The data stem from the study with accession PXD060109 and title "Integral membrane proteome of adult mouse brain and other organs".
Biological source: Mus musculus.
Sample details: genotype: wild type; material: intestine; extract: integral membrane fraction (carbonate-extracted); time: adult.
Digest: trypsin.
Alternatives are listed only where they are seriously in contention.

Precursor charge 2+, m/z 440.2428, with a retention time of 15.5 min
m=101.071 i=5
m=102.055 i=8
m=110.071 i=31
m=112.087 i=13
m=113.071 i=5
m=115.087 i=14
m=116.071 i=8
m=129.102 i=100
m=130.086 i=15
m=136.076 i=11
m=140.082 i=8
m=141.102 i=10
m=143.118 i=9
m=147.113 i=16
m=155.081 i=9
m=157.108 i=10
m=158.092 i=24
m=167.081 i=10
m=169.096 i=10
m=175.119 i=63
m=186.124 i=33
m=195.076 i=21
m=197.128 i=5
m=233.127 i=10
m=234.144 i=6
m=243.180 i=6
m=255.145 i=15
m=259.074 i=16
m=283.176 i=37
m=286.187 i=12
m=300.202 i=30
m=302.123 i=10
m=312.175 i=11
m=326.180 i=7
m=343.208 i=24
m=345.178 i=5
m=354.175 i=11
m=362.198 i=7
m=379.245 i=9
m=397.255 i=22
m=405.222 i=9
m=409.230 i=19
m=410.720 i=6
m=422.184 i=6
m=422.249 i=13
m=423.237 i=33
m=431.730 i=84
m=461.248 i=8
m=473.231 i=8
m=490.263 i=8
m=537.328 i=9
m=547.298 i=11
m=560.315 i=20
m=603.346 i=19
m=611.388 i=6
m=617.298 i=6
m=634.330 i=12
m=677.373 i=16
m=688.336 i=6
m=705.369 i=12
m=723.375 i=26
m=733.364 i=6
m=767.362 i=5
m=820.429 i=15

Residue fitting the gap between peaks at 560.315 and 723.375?
They sit 163.060 apart, and that matches tyrosine (Y) (residue mass 163.063).

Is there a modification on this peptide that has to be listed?
Negative.

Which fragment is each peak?
| m/z | ion |
|---|---|
| 175.12 | y1 |
| 461.25 | y4 |
| 560.32 | y5 |
| 723.38 | y6 |
| 547.30 | b4 |
| 634.33 | b5 |
| 705.37 | b6 |
| 157.11 | y1-H2O |
| 158.09 | y1-NH3 |
| 617.30 | b5-NH3 |
| 688.34 | b6-NH3 |
| 677.37 | a6 |
| 431.73 | precursor-NH3(2+) |
| 101.07 | imm(Q) |
| 112.09 | imm(R-NH3) |
| 136.08 | imm(Y) |

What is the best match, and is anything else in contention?
RYVQSAR (confidence 99%)

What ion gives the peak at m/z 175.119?
m/z 175.119, ion y1, the last residue (R), charge 1+.